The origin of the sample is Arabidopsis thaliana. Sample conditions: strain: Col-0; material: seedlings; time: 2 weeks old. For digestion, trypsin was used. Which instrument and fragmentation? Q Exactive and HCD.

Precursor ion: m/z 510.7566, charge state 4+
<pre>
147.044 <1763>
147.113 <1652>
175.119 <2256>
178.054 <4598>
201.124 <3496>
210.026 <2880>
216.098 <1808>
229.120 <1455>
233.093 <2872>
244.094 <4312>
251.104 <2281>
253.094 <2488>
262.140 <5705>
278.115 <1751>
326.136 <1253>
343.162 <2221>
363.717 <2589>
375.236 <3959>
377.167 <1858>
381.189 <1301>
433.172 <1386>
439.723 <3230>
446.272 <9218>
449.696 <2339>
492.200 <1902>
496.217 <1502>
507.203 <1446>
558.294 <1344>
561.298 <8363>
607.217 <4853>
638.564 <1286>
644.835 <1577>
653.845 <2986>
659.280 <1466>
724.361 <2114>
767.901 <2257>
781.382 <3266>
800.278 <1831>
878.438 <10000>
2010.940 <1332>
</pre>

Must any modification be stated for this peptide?
No reportable modification.

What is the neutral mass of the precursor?
The neutral mass is 2038.997 Da, from (m/z − 1.00728) × 4.

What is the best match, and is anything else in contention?
YNEVVEKGKDPGYDASLR
Confidence: confident

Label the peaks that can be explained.
175.119: y1, 201.124: internal SL, 216.098: internal NE-CO, 229.120: internal EV, 244.094: internal NE, 278.115: b2, 343.162: internal NEV, 375.236: y3, 433.172: internal DPGY, 439.723: y8 2+, 446.272: y4, 561.298: y5, 644.835: y12-H2O 2+, 653.845: y12 2+, 724.361: y6, 767.901: y14 2+, 781.382: y7, 878.438: y8

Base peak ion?
m/z 878.438 is labelled y8, which refers to the last 8 residues (PGYDASLR), charge 1+.